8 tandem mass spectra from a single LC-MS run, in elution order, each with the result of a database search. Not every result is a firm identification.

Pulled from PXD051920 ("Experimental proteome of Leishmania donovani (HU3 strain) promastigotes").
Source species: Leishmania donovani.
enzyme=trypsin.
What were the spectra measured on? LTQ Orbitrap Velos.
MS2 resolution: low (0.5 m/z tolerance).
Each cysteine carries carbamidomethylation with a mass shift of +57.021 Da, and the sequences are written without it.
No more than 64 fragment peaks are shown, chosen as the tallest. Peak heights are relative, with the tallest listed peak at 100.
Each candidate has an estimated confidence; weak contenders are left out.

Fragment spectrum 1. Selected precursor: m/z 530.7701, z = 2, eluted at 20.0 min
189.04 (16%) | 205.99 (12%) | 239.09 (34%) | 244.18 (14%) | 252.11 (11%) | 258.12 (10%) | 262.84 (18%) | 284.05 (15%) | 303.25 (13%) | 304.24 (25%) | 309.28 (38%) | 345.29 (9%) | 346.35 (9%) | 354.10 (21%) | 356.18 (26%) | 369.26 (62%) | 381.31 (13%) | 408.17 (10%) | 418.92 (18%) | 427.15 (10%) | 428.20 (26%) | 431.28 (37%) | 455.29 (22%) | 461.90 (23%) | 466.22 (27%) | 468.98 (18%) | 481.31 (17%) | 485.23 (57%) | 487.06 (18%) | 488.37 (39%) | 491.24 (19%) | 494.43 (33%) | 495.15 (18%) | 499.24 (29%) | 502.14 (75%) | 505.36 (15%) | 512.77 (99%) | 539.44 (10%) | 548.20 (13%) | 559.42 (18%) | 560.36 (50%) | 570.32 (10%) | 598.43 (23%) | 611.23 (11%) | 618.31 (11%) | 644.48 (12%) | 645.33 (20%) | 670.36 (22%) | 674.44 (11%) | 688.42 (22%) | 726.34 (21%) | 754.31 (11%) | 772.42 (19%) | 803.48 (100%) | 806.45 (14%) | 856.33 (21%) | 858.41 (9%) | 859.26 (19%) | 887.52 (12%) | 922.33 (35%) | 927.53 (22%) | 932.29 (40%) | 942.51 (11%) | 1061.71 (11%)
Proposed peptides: {"KEDEAE[Methyl]VAR": "probable"}
Assigned peaks:
* 345.29 = y3
* 488.37 = y4
* 559.42 = y5
* 688.42 = y6
* 803.48 = y7
* 932.29 = y8
* 258.12 = b2
* 502.14 = b4
* 670.36 = y6-H2O
* 356.18 = b3-NH3
* 485.23 = b4-NH3

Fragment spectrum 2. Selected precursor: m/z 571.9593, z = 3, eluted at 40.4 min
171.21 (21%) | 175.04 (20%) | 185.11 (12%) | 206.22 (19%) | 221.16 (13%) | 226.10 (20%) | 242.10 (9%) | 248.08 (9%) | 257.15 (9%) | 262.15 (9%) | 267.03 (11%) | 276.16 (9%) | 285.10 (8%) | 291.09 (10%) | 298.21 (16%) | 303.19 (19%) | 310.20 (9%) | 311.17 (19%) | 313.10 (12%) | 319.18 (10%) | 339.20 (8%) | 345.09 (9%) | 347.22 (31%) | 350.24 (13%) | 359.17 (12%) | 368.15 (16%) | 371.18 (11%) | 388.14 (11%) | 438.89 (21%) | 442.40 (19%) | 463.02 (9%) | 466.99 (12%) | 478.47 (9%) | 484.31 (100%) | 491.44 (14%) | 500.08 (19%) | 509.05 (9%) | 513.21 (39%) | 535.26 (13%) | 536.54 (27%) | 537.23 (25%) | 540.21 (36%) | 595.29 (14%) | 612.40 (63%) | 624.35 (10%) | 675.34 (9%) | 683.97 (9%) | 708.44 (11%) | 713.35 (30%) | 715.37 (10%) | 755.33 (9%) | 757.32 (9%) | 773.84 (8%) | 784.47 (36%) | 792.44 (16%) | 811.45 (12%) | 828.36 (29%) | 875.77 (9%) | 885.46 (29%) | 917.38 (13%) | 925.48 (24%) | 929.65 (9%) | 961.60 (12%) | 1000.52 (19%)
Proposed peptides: {"FSTHQNLTATQHATR picked at isotope +1": "secure"}
Assigned peaks:
* 175.04 = y1
* 276.16 = y2
* 347.22 = y3
* 484.31 = y4
* 612.40 = y5
* 713.35 = y6
* 784.47 = y7
* 885.46 = y8
* 500.08 = y9++
* 715.37 = b6
* 828.36 = b7
* 1000.52 = b9
* 683.97 = b12++
* 595.29 = y5-NH3

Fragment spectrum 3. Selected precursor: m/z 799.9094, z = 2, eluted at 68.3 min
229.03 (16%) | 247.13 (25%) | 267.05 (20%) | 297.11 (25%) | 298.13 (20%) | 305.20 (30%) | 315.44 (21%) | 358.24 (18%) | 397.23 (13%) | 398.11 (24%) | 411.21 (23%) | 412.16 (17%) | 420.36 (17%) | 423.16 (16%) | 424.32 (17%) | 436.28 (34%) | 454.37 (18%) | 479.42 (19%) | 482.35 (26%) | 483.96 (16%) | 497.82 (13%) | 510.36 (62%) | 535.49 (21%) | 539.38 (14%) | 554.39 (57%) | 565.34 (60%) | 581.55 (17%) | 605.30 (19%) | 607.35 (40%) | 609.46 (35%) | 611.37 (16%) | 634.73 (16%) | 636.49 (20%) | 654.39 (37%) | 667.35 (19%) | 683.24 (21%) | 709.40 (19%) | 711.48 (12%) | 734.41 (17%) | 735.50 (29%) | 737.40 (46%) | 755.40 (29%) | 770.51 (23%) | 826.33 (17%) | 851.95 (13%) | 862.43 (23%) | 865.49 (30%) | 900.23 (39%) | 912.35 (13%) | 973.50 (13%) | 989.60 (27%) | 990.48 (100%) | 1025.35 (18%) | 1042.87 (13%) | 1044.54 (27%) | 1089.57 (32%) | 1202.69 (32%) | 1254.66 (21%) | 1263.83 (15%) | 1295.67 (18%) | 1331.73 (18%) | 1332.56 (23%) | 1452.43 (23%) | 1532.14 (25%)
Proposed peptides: {"VPAELVQQNEAN[Deamidated]ASK": "favoured", "VPAELVQQN[Deamidated]EANASK": "outside chance"}
The fragments leave the site open.
Assigned peaks, taking the likeliest candidate:
* 305.20 = y3
* 420.36 = y4
* 734.41 = y7
* 862.43 = y8
* 990.48 = y9
* 1089.57 = y10
* 1202.69 = y11
* 1331.73 = y12
* 397.23 = b4
* 510.36 = b5
* 609.46 = b6
* 737.40 = b7
* 865.49 = b8
* 973.50 = y9-NH3
* 482.35 = a5

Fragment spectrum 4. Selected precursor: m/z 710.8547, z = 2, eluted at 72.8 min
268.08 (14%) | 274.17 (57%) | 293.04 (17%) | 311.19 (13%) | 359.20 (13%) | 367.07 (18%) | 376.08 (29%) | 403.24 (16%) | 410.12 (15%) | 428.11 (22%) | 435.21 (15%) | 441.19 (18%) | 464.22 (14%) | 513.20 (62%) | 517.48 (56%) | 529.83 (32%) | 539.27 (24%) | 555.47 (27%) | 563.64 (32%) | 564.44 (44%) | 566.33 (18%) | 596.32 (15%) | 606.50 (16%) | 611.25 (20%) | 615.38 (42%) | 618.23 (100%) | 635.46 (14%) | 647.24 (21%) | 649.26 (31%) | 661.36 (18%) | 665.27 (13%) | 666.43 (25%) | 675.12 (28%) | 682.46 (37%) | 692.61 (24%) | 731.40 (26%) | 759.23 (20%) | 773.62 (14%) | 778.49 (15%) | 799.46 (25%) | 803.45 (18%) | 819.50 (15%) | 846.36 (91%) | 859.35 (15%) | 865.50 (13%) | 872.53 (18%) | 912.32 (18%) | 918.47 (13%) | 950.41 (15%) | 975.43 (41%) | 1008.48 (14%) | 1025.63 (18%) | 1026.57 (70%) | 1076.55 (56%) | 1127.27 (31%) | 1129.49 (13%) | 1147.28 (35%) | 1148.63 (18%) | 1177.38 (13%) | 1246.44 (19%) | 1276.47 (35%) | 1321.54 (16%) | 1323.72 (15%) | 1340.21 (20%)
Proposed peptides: {"VGSTTEN[Deamidated]ITQDVR": "secure"}
Assigned peaks:
* 274.17 = y2
* 618.23 = y5
* 731.40 = y6
* 846.36 = y7
* 975.43 = y8
* 1076.55 = y9
* 1321.54 = y12
* 661.36 = y12++
* 803.45 = b8
* 428.11 = b5-H2O
* 1129.49 = b11-H2O

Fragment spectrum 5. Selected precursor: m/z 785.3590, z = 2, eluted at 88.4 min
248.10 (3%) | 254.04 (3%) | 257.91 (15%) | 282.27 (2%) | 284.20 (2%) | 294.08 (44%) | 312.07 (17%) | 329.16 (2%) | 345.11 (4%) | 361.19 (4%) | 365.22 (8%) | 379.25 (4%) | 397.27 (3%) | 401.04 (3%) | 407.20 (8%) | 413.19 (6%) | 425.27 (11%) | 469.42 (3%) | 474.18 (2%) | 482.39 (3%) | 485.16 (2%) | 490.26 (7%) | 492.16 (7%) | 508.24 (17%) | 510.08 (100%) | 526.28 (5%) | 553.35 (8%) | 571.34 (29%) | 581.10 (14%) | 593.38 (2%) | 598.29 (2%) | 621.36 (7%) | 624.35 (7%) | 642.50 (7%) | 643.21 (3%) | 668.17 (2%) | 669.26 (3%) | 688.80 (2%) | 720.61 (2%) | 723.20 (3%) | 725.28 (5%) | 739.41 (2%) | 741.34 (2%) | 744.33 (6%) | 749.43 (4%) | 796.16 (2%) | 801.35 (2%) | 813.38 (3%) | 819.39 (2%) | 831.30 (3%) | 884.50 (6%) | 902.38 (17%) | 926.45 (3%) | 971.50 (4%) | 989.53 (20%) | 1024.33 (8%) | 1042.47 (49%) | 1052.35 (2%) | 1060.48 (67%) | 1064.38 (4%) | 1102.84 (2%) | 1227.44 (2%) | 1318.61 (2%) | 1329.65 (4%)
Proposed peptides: {"LQTYHTSASAPCSF": "secure"}
Assigned peaks:
* 413.19 = y3
* 510.08 = y4
* 581.10 = y5
* 668.17 = y6
* 1064.38 = y10
* 1227.44 = y11
* 643.21 = b5
* 744.33 = b6
* 831.30 = b7
* 902.38 = b8
* 989.53 = b9
* 1060.48 = b10
* 492.16 = y4-H2O
* 813.38 = b7-H2O
* 884.50 = b8-H2O
* 971.50 = b9-H2O
* 1042.47 = b10-H2O

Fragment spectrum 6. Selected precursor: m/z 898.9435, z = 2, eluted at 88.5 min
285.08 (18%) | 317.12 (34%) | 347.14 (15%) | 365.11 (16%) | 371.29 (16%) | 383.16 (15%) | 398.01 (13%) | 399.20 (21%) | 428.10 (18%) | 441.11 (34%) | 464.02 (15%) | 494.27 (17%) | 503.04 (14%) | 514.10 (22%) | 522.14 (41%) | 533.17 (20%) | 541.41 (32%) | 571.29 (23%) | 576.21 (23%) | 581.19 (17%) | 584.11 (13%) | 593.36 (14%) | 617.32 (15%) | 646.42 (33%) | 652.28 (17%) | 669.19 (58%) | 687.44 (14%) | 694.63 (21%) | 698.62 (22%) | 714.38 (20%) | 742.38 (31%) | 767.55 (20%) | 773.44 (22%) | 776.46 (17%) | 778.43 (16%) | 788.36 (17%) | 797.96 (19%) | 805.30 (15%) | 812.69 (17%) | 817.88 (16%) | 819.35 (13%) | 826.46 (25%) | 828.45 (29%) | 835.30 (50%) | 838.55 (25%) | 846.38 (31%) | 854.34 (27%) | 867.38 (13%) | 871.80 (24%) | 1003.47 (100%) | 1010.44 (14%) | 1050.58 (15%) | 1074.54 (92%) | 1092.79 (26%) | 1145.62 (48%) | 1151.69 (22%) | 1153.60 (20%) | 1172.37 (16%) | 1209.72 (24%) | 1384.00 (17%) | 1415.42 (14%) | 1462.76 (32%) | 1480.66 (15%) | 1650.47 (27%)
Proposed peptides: {"SQTFSTAADNQTQ[Deamidated]VGIK": "favoured", "SQTFSTAADN[Deamidated]QTQVGIK": "outside chance"}
The fragments leave the site open.
Assigned peaks, taking the likeliest candidate:
* 646.42 = y6
* 1003.47 = y9
* 1074.54 = y10
* 1145.62 = y11
* 464.02 = b4
* 652.28 = b6
* 399.20 = y4-NH3
* 533.17 = b5-H2O
* 776.46 = b8-H2O
* 317.12 = y3 or b3
* 1462.76 = b14-H2O or y14-H2O
* 1480.66 = y14 or b14

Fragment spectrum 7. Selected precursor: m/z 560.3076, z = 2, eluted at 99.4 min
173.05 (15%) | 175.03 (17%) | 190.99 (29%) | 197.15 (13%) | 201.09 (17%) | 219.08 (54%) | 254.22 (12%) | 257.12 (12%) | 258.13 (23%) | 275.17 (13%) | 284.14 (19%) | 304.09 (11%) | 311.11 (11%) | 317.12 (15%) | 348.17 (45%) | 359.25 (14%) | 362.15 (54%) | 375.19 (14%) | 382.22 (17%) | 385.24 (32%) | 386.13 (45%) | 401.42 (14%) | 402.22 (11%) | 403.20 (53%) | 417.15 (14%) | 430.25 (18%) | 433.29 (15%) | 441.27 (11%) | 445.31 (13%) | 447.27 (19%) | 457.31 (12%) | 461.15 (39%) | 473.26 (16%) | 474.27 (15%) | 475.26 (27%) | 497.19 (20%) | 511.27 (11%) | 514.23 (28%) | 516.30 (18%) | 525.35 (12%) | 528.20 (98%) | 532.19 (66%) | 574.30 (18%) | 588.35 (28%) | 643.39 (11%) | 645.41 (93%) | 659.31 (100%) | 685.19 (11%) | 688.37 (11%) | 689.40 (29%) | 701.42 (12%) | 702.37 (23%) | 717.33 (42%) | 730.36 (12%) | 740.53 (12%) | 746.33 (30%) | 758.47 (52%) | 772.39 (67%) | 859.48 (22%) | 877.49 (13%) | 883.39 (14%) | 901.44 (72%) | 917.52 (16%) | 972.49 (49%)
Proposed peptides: {"FAE[Methyl]LLEQQK": "probable"}
Assigned peaks:
* 275.17 = y2
* 403.20 = y3
* 532.19 = y4
* 645.41 = y5
* 758.47 = y6
* 901.44 = y7
* 972.49 = y8
* 219.08 = b2
* 362.15 = b3
* 475.26 = b4
* 588.35 = b5
* 717.33 = b6
* 257.12 = y2-H2O
* 258.13 = y2-NH3
* 385.24 = y3-H2O
* 386.13 = y3-NH3
* 514.23 = y4-H2O
* 201.09 = b2-H2O
* 457.31 = b4-H2O
* 190.99 = a2
* 447.27 = a4
* 689.40 = a6

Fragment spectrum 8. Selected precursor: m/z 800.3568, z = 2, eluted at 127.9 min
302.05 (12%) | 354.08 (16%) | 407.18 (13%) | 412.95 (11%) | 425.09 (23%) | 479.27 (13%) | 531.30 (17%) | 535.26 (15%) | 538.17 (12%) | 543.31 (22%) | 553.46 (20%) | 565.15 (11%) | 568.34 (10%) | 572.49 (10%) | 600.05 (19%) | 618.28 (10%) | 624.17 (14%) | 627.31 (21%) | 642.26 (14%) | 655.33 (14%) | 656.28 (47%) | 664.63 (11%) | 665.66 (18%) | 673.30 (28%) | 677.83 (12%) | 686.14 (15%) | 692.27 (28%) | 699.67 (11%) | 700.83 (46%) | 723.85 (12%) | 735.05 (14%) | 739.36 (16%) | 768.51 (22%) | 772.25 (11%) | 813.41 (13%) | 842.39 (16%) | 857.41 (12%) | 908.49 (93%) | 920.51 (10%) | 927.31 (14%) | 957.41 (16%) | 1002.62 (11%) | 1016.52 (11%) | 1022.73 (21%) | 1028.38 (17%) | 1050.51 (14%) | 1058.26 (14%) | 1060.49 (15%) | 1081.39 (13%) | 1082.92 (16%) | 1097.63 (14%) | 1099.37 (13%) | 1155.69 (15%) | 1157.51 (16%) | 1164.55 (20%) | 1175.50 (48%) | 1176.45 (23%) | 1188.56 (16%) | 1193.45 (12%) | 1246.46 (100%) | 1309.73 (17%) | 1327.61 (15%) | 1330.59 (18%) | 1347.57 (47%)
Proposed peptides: {"GIVHMCDNTFATAY": "secure"}
Assigned peaks:
* 354.08 = y3
* 425.09 = y4
* 673.30 = y6
* 1193.45 = y10
* 407.18 = b4
* 538.17 = b5
* 813.41 = b7
* 927.31 = b8
* 1028.38 = b9
* 1175.50 = b10
* 1246.46 = b11
* 1347.57 = b12
* 656.28 = y6-NH3
* 1157.51 = b10-H2O
* 700.83 = b13-H2O++
* 1330.59 = y11 or b12-NH3